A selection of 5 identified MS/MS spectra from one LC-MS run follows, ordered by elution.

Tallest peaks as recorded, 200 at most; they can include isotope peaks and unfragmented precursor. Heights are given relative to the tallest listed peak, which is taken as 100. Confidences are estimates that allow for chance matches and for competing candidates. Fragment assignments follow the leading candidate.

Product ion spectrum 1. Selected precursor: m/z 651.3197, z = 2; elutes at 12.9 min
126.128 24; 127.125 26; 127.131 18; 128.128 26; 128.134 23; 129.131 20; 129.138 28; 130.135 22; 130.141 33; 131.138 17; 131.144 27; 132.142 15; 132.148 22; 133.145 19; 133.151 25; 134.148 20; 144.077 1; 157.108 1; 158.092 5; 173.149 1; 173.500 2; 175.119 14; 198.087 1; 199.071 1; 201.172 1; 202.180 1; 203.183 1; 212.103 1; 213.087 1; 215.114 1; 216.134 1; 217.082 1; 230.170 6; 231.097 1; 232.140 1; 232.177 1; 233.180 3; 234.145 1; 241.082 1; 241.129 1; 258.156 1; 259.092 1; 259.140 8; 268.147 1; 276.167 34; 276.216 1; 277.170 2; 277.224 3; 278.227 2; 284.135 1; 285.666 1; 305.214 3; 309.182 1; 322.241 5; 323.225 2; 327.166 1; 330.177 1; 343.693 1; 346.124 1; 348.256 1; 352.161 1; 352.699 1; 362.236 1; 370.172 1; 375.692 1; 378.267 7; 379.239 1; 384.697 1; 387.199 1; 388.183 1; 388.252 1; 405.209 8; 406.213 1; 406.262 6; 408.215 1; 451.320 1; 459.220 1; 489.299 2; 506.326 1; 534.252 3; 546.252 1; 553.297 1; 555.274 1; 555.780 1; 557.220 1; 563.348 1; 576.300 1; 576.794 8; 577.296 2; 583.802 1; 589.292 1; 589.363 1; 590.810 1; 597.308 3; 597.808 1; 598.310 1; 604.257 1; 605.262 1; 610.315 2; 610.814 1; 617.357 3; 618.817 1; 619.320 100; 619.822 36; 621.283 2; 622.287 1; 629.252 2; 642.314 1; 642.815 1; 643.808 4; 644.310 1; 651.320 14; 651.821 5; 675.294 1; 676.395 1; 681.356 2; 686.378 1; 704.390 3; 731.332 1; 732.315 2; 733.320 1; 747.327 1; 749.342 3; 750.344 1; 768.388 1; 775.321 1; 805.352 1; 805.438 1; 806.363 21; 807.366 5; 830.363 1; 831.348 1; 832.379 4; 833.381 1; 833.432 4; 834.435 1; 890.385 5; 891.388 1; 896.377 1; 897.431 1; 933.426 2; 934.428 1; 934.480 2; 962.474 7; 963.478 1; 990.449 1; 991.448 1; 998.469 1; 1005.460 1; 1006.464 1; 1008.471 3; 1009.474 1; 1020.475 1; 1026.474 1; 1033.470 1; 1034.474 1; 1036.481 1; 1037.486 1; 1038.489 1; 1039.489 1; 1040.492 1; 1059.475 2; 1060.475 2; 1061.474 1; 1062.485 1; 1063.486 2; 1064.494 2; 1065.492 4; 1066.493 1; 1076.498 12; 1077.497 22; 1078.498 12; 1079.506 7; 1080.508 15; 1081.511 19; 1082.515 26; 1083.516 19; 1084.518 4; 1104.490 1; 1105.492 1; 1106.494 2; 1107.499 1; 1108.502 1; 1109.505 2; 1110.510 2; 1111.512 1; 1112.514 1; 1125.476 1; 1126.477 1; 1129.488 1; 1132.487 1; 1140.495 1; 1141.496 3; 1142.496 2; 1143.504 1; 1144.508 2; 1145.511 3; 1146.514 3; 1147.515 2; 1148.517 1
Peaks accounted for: 619.320 is prec-CH4SO(2+), 619.822 is prec-CH4SO(2+) iso1, 276.167 is y2, 130.141 is reporter, 129.138 is reporter, 131.144 is reporter, 128.128 is reporter, 127.125 is reporter, 133.151 is reporter, 126.128 is reporter, 128.134 is reporter, 130.135 is reporter, 132.148 is reporter, 129.131 is reporter, 134.148 is reporter, 133.145 is reporter, 127.131 is reporter, 131.138 is reporter, 132.142 is reporter, 175.119 is y1, 651.320 is prec(2+), 259.140 is y2-NH3, 405.209 is y3, 962.474 is b6-CH4SO, 378.267 is a1, 406.262 is b1, 158.092 is y1-NH3, 651.821 is prec(2+) iso1, 833.432 is b5-CH4SO, 832.379 is y7-CH4SO, 617.357 is b3-CH4SO, 1008.471 is b6-H2O, 749.342 is y6, 305.214 is tag ion, 534.252 is y4, 704.390 is b4-CH4SO, 621.283 is y5, 489.299 is b2-CH4SO, 732.315 is y6-NH3, 277.170 is y2 iso1, 681.356 is b3, 1110.510 is b7-H2O iso1, 1109.505 is b7-H2O, 963.478 is b6-CH4SO iso1, 1026.474 is b6, 553.297 is b2, 642.314 is prec-H2O(2+), 388.183 is y3-NH3, 1111.512 is b7-H2O iso2, 1009.474 is b6-H2O iso1, 768.388 is b4, 897.431 is b5, 346.124 is SEE internal, 834.435 is b5-CH4SO iso1, 1112.514 is b7-H2O iso3, 833.381 is y7-CH4SO iso1, 157.108 is y1-H2O, 604.257 is y5-NH3, 406.213 is y3 iso1, 733.320 is y6-NH3 iso1, 731.332 is y6-H2O, 258.156 is y2-H2O, 605.262 is y5-NH3 iso1, 642.815 is prec-H2O(2+) iso1, 387.199 is y3-H2O, 896.377 is y7, 622.287 is y5 iso1, 750.344 is y6 iso1
Peptide matches: {"[TMTpro]-TM[Oxidation]QSEETR": 0.99}
PTMs: a TMTpro tag on the N-terminus and oxidation on M2 | Calculated mass: 1300.6254 Da | Precursor neutral mass: 1300.625 Da

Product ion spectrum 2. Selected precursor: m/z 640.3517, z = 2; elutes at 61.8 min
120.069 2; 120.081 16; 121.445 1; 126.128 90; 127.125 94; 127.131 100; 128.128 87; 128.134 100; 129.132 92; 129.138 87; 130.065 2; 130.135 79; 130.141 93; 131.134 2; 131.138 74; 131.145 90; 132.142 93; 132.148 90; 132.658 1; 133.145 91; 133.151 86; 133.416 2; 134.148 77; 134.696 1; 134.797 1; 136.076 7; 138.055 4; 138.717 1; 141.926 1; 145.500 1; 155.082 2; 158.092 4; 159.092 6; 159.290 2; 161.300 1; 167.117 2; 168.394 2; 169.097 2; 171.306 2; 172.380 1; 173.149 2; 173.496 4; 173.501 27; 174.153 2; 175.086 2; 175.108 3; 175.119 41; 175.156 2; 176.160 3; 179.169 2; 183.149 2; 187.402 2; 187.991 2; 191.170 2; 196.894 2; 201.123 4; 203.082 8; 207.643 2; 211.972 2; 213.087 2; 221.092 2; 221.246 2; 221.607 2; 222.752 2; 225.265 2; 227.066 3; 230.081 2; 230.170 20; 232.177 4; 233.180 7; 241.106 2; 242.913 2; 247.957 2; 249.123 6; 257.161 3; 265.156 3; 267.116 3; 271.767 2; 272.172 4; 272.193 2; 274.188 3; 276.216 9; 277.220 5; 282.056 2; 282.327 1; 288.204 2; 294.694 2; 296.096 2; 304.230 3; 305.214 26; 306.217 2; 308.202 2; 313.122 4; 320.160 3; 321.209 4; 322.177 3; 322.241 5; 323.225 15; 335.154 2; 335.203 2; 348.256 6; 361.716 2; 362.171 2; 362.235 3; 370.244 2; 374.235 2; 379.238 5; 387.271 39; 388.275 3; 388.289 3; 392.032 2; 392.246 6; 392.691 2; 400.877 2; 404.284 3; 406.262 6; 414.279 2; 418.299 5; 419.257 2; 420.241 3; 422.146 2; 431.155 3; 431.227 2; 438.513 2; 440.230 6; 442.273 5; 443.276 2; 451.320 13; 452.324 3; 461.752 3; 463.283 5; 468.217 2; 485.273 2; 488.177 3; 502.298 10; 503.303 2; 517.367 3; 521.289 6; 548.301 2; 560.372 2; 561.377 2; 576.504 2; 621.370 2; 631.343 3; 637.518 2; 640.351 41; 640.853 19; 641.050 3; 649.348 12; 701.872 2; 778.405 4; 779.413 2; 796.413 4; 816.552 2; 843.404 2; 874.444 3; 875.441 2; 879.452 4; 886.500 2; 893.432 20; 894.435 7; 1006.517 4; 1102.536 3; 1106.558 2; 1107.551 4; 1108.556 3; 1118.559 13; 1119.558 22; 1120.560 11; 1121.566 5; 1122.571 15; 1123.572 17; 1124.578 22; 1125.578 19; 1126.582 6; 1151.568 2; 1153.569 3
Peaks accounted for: 127.131 is reporter, 128.134 is reporter, 127.125 is reporter, 132.142 is reporter, 130.141 is reporter, 129.132 is reporter, 133.145 is reporter, 126.128 is reporter, 132.148 is reporter, 131.145 is reporter, 129.138 is reporter, 128.128 is reporter, 133.151 is reporter, 130.135 is reporter, 134.148 is reporter, 131.138 is reporter, 640.351 is prec(2+), 175.119 is y1, 387.271 is y3, 305.214 is tag ion, 893.432 is b5, 640.853 is prec(2+) iso1, 502.298 is y4, 894.435 is b5 iso1, 406.262 is b1, 159.092 is immonium W, 463.283 is b2, 158.092 is y1-NH3, 1006.517 is b6, 778.405 is b4, 257.161 is y2-NH3, 274.188 is y2, 388.275 is y3 iso1, 488.177 is GWED internal, 631.343 is y5, 874.444 is y7, 431.155 is WED internal, 503.303 is y4 iso1, 621.370 is a3, 370.244 is y3-NH3, 306.217 is tag ion iso1, 779.413 is b4 iso1, 875.441 is y7 iso1, 485.273 is y4-NH3, 131.134 is reporter
Peptide matches: {"[TMTpro]-TGWEDLVR": 0.99}
PTMs: a TMTpro tag on the N-terminus | Calculated mass: 1278.6893 Da | Precursor neutral mass: 1278.689 Da

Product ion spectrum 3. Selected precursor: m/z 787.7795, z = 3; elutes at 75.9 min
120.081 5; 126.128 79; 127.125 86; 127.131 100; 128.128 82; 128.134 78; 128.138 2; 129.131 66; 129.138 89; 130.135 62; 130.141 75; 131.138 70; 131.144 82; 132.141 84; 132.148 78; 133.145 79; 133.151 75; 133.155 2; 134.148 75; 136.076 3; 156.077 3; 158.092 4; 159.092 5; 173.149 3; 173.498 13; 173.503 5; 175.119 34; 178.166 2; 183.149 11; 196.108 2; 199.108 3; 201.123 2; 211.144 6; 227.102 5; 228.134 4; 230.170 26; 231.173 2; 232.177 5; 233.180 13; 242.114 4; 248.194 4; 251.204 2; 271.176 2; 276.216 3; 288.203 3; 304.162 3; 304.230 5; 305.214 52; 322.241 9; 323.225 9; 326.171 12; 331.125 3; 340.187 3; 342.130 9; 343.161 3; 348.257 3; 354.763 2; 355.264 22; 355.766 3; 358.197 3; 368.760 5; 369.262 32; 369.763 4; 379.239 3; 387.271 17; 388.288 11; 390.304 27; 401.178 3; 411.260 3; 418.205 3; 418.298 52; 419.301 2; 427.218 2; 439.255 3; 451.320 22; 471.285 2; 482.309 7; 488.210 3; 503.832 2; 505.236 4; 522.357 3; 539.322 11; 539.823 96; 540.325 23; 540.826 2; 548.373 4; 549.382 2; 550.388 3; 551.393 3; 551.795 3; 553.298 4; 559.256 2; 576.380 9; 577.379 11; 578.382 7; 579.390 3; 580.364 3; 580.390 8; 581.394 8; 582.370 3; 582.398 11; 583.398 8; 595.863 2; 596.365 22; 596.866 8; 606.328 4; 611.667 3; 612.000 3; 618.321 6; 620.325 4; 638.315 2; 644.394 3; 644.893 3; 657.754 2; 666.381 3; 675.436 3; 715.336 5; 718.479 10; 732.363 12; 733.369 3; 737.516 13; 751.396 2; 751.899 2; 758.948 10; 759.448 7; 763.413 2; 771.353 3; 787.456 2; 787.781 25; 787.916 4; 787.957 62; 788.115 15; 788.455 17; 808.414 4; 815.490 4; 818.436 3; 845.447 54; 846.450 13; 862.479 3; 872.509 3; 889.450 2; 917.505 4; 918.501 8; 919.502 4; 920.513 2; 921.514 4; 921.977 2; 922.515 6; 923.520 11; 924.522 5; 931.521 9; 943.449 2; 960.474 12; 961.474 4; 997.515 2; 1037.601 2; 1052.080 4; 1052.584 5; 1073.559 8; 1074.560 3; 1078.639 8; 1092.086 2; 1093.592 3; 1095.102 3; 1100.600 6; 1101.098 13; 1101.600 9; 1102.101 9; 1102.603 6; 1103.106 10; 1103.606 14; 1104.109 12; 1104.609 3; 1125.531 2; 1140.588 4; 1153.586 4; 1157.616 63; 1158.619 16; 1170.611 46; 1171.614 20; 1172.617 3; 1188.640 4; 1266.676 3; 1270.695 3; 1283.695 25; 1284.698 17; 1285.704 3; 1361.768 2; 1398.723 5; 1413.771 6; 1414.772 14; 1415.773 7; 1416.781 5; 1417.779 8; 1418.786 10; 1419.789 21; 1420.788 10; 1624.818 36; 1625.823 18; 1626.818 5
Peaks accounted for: 127.131 is reporter, 539.823 is b4(2+), 129.138 is reporter, 127.125 is reporter, 132.141 is reporter, 131.144 is reporter, 128.128 is reporter, 126.128 is reporter, 133.145 is reporter, 128.134 is reporter, 132.148 is reporter, 130.141 is reporter, 133.151 is reporter, 134.148 is reporter, 131.138 is reporter, 129.131 is reporter, 130.135 is reporter, 845.447 is y7, 305.214 is tag ion, 1170.611 is y10, 1624.818 is y14, 175.119 is y1, 369.262 is b1(2+), 1283.695 is y11, 787.781 is prec(3+), 540.325 is b4(2+) iso1, 596.365 is b5(2+), 1171.614 is y10 iso1, 1625.823 is y14 iso1, 1284.698 is y11 iso1, 788.455 is prec(3+) iso2, 788.115 is prec(3+) iso1, 846.450 is y7 iso1, 737.516 is b1, 326.171 is DIP internal, 960.474 is y8, 732.363 is y6, 183.149 is IP-CO internal, 758.948 is b8(2+), 342.130 is PED internal, 1078.639 is b4, 596.866 is b5(2+) iso1, 1073.559 is y9, 482.309 is b3(2+), 759.448 is b8(2+) iso1, 211.144 is IP internal, 618.321 is y5, 227.102 is PE internal, 1398.723 is y12, 1626.818 is y14 iso2, 715.336 is y6-NH3, 369.763 is b1(2+) iso1, 1153.586 is y10-NH3, 505.236 is y4, 158.092 is y1-NH3, 553.298 is PLDIN internal, 815.490 is b9(2+), 228.134 is IN internal, 961.474 is y8 iso1, 304.162 is y2, 199.108 is PE-CO internal, 401.178 is y3-NH3, 343.161 is DIN internal, 1285.704 is y11 iso2, 644.893 is b6(2+), 1172.617 is y10 iso2, 733.369 is y6 iso1, 1266.676 is y11-NH3, 1074.560 is y9 iso1, 439.255 is DIPL internal, 872.509 is b10(2+), 488.210 is y4-NH3, 331.125 is SNE internal, 666.381 is PLDINL internal, 418.205 is y3, 133.155 is reporter, 201.123 is LS internal, 943.449 is y8-NH3, 540.826 is b4(2+) iso2, 128.138 is reporter
Peptide matches: {"[TMTpro]-K[TMTpro]PEDIPLDINLSNER": 0.99}
PTMs: a TMTpro tag on the N-terminus and a TMTpro tag on K1 | Calculated mass: 2360.3197 Da | Precursor neutral mass: 2360.317 Da

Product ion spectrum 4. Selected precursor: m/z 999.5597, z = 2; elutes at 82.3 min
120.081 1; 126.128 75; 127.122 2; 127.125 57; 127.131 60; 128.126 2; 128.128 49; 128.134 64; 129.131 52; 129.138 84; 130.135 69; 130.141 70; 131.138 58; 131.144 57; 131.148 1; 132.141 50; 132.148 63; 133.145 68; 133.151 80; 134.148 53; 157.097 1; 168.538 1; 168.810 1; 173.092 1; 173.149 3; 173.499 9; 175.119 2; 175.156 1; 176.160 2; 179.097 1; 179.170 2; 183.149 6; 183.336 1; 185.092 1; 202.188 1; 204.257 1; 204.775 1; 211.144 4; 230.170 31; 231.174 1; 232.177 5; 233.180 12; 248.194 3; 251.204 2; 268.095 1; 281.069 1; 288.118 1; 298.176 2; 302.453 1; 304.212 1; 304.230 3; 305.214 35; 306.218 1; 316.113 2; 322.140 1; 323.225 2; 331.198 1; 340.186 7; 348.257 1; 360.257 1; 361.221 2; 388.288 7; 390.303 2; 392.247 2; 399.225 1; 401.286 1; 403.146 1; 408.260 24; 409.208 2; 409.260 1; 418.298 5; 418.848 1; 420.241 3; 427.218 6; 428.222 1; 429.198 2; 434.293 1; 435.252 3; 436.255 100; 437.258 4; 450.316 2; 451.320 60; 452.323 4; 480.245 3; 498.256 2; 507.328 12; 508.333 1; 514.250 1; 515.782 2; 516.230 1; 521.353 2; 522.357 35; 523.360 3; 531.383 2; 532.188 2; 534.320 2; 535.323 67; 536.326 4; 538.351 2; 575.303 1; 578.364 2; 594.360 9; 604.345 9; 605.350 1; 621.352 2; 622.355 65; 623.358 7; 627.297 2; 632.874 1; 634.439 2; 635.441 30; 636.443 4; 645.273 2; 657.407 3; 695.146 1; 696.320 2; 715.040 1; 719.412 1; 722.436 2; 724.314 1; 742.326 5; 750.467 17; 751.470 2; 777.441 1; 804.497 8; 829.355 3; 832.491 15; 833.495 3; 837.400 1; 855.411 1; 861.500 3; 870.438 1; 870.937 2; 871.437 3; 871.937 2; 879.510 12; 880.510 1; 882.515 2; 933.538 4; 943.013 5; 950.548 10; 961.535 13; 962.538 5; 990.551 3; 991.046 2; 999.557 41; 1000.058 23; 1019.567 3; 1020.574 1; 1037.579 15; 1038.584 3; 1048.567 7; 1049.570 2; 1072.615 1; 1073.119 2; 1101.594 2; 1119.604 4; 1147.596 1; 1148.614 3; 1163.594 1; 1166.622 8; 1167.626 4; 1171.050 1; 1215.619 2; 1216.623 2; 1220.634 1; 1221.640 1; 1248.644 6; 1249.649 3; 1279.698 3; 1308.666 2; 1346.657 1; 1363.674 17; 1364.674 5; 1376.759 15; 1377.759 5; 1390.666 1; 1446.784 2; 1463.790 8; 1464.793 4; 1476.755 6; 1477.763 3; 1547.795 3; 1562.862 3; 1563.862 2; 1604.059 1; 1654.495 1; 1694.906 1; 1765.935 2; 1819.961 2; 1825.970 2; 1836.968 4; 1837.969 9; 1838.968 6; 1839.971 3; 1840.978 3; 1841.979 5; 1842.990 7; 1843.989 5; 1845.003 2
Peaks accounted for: 436.255 is b1, 129.138 is reporter, 133.151 is reporter, 126.128 is reporter, 130.141 is reporter, 130.135 is reporter, 133.145 is reporter, 535.323 is b2, 622.355 is b3, 128.134 is reporter, 132.148 is reporter, 451.320 is y1, 127.131 is reporter, 131.138 is reporter, 127.125 is reporter, 131.144 is reporter, 134.148 is reporter, 129.131 is reporter, 132.141 is reporter, 128.128 is reporter, 999.557 is prec(2+), 522.357 is y2, 305.214 is tag ion, 635.441 is y3, 408.260 is a1, 1000.058 is prec(2+) iso1, 750.467 is y4, 1363.674 is b10, 1376.759 is y10, 1037.579 is y7, 832.491 is b5, 961.535 is b6, 507.328 is a2, 879.510 is y5, 950.548 is y6, 604.345 is b3-H2O, 594.360 is a3, 1463.790 is y11, 1166.622 is y8, 804.497 is a5, 340.186 is PIE internal, 623.358 is b3 iso1, 1048.567 is b7, 427.218 is SPIE internal, 1476.755 is b11, 1248.644 is b9, 183.149 is PI-CO internal, 1377.759 is y10 iso1, 1364.674 is b10 iso1, 962.538 is b6 iso1, 536.326 is b2 iso1, 452.323 is y1 iso1, 437.258 is b1 iso1, 1464.793 is y11 iso1, 211.144 is PI internal, 636.443 is y3 iso1, 1119.604 is b8, 1167.626 is y8 iso1, 933.538 is a6, 1038.584 is y7 iso1, 1249.649 is b9 iso1, 833.495 is b5 iso1, 1547.795 is b12, 523.360 is y2 iso1, 1477.763 is b11 iso1, 990.551 is prec-H2O(2+), 1019.567 is y7-H2O, 1148.614 is y8-H2O, 1562.862 is y12, 1279.698 is y9, 861.500 is y5-H2O, 627.297 is PIESAE internal, 498.256 is PIESA internal, 1101.594 is b8-H2O, 316.113 is AED internal, 991.046 is prec-H2O(2+) iso1, 298.176 is SPI internal, 128.126 is reporter, 1563.862 is y12 iso1, 1049.570 is b7 iso1, 429.198 is AEDL internal, 127.122 is reporter, 751.470 is y4 iso1, 605.350 is b3-H2O iso1, 288.118 is ESA internal, 575.303 is y8-NH3(2+), 1020.574 is a7, 403.146 is SAED internal, 880.510 is y5 iso1, 434.293 is y1-NH3, 428.222 is SPIE internal iso1, 131.148 is reporter, 508.333 is a2 iso1, 719.412 is b4, 306.218 is tag ion iso1, 409.260 is a1 iso1, 185.092 is SP internal, 157.097 is SP-CO internal
Peptide matches: {"[TMTpro]-MVSPIESAEDLAK[TMTpro]": 0.99}
PTMs: a TMTpro tag on the N-terminus and a TMTpro tag on K13 | Calculated mass: 1997.1000 Da | Precursor neutral mass: 1997.105 Da

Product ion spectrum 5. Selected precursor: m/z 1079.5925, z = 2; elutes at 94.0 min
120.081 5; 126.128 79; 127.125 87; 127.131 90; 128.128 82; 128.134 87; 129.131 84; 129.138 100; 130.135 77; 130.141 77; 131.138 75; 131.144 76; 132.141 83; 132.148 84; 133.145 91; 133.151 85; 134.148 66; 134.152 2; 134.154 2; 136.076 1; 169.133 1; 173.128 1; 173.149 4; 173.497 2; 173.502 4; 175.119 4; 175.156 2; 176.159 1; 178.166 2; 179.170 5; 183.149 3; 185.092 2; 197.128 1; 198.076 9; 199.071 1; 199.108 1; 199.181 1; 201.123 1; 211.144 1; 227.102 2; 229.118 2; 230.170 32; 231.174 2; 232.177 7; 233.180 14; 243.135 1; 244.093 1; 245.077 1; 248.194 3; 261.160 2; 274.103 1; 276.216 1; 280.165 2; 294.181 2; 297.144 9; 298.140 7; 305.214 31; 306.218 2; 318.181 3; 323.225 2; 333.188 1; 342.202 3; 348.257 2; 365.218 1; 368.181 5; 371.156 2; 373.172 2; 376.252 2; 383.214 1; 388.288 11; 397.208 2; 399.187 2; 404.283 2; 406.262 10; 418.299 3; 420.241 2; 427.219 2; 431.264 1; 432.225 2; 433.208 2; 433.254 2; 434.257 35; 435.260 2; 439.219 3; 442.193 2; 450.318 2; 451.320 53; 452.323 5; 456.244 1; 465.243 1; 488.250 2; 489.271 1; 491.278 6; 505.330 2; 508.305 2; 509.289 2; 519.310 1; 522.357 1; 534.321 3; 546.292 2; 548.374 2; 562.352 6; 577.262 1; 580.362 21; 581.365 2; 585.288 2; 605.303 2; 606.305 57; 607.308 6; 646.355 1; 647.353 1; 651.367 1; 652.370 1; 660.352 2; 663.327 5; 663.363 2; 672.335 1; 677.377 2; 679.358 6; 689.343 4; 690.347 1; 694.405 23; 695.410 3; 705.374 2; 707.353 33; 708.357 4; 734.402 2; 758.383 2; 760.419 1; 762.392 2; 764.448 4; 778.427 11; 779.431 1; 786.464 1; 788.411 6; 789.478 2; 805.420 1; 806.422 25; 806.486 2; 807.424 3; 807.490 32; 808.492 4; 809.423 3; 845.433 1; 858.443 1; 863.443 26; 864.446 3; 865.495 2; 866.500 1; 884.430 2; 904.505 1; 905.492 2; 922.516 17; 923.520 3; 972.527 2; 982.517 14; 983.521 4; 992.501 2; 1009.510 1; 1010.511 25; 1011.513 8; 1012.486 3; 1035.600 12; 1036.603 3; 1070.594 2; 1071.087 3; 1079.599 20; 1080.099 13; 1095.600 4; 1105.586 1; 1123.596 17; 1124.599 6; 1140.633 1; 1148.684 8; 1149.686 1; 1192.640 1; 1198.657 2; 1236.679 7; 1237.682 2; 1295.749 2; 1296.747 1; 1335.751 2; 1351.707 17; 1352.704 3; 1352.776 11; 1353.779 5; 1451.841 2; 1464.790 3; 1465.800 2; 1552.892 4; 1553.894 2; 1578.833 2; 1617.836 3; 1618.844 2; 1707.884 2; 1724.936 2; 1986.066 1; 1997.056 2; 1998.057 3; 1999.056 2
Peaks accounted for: 129.138 is reporter, 133.145 is reporter, 127.131 is reporter, 127.125 is reporter, 128.134 is reporter, 133.151 is reporter, 129.131 is reporter, 132.148 is reporter, 132.141 is reporter, 128.128 is reporter, 126.128 is reporter, 130.141 is reporter, 130.135 is reporter, 131.144 is reporter, 131.138 is reporter, 134.148 is reporter, 606.305 is b3, 451.320 is y1, 434.257 is b1, 707.353 is b4, 807.490 is y4, 305.214 is tag ion, 863.443 is b6, 1010.511 is b7, 806.422 is b5, 694.405 is y3, 580.362 is y2, 1079.599 is prec(2+), 922.516 is y5, 1351.707 is b10, 1123.596 is b8, 982.517 is a7, 1080.099 is prec(2+) iso1, 1035.600 is y6, 1352.776 is y9, 778.427 is a5, 406.262 is a1, 1148.684 is y7, 1011.513 is b7 iso1, 1236.679 is b9, 491.278 is b2, 788.411 is b5-H2O, 1124.599 is b8 iso1, 679.358 is a4, 562.352 is y2-H2O, 607.308 is b3 iso1, 452.323 is y1 iso1, 1353.779 is y9 iso1, 120.081 is immonium F, 1552.892 is y11, 808.492 is y4 iso1, 689.343 is b4-H2O, 708.357 is b4 iso1, 983.521 is a7 iso1, 1095.600 is a8, 342.202 is LLD internal, 1036.603 is y6 iso1, 695.410 is y3 iso1, 1071.087 is prec-NH3(2+), 807.424 is b5 iso1, 318.181 is GFL internal, 923.520 is y5 iso1, 1352.704 is b10 iso1, 864.446 is b6 iso1, 1464.790 is b11, 1295.749 is y8, 677.377 is y3-NH3, 229.118 is LD internal, 1724.936 is y13, 1707.884 is b13, 1578.833 is b12, 1451.841 is y10, 1465.800 is b11 iso1, 1335.751 is y9-NH3, 435.260 is b1 iso1, 581.365 is y2 iso1, 789.478 is y4-H2O, 905.492 is y5-NH3, 373.172 is GDTV internal, 261.160 is FL internal, 1070.594 is prec-H2O(2+), 306.218 is tag ion iso1, 1553.894 is y11 iso1, 1237.682 is b9 iso1, 134.152 is reporter, 134.154 is reporter, 992.501 is b7-H2O, 1105.586 is b8-H2O, 244.093 is NE internal, 274.103 is GDT internal, 1149.686 is y7 iso1, 845.433 is b6-H2O, 431.264 is GFLL internal, 456.244 is LDLN internal, 1296.747 is y8 iso1, 904.505 is y5-H2O, 173.128 is TV-CO internal, 489.271 is FLLD internal, 779.431 is a5 iso1, 201.123 is TV internal, 690.347 is b4-H2O iso1
Peptide matches: {"[TMTpro]-EGDTVGFLLDLNEK[TMTpro]": 0.99}
PTMs: a TMTpro tag on the N-terminus and a TMTpro tag on K14 | Calculated mass: 2157.1814 Da | Precursor neutral mass: 2157.170 Da

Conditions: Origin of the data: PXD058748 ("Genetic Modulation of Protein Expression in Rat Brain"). Derived from Rattus norvegicus. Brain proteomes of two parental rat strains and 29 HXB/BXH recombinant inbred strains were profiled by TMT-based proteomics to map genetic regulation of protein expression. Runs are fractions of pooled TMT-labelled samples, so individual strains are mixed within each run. Proteins were cut into peptides with trypsin. Acquired on Orbitrap Fusion with HCD.